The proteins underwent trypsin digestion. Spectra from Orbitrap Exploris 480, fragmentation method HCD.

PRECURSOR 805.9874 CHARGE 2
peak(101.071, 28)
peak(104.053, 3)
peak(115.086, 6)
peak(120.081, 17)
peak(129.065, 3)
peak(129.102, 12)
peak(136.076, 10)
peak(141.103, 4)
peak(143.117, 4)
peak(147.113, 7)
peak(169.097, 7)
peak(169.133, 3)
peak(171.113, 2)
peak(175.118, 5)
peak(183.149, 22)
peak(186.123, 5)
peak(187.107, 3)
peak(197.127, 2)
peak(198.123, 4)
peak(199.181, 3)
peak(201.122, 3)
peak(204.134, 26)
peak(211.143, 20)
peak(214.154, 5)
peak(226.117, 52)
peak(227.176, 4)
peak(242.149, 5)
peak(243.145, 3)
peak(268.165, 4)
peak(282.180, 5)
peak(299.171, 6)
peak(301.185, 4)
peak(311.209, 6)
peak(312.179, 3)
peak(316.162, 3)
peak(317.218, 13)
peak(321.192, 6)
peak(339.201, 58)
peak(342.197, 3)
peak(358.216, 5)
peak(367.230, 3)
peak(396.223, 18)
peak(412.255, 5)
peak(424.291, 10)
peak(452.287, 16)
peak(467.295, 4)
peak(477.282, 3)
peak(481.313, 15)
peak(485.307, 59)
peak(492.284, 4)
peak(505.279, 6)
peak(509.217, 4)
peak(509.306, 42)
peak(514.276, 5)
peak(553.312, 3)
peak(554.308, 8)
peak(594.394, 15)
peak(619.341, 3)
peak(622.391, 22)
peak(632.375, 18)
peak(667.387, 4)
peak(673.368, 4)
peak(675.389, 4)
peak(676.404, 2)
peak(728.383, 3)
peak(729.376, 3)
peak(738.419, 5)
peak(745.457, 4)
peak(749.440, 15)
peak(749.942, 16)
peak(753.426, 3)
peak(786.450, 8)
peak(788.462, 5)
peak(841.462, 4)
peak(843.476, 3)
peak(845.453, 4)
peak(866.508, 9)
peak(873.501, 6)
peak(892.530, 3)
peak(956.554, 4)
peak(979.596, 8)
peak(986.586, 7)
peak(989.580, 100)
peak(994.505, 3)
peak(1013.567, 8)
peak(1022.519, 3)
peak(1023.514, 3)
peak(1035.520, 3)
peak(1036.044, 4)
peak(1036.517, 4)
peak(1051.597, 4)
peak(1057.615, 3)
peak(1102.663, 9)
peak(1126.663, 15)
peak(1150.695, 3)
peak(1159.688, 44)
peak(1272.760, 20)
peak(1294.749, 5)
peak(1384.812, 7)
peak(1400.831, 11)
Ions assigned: y9+ 989.580, y5+ 485.307, b3+ 339.201, internal-PQ 226.117, y11+ 1159.688, b5+ 509.306, imm. Q 101.071, y2+ 204.134, b6+ 622.391, a2+ 183.149, y12+ 1272.760, b2+ 211.143, internal-PQIG 396.223, y6+ 632.375, imm. F 120.081, y14++ M+1 749.942, b4+ 452.287, y14++ 749.440, a6+ 594.394, a5+ 481.313, b10+ 1126.663, y3+ 317.218, y1-H2O+ 129.102, y13+ 1400.831, a4+ 424.291, y10+ 1102.663, b8+ 866.508, b9+ 979.596, internal-PA 169.097, y1+ 147.113, internal-PFLF 505.279, b3-H2O+ 321.192, internal-QIG 299.171, a3+ 311.209, internal-QI 242.149, internal-PAI 282.180, y2-H2O+ 186.123, b12+ 1294.749, internal-QIGL 412.255, internal-QI-CO 214.154, y7+ 745.457, b5-NH3+ 492.284, internal-PFLFPA 673.368, internal-GLP 268.165, internal-PQ-CO 198.123, internal-PA-CO 141.103, internal-IG-CO 143.117, y8+ 892.530, internal-FPA 316.162, y2-NH3+ 187.107, internal-IG 171.113
Match: IPQIGLPFLFPAIGK
Confidence: 50%
Alternatives: IPQIGIPFLFPAIGK, probability 50%
Precursor neutral mass: 1609.960 Da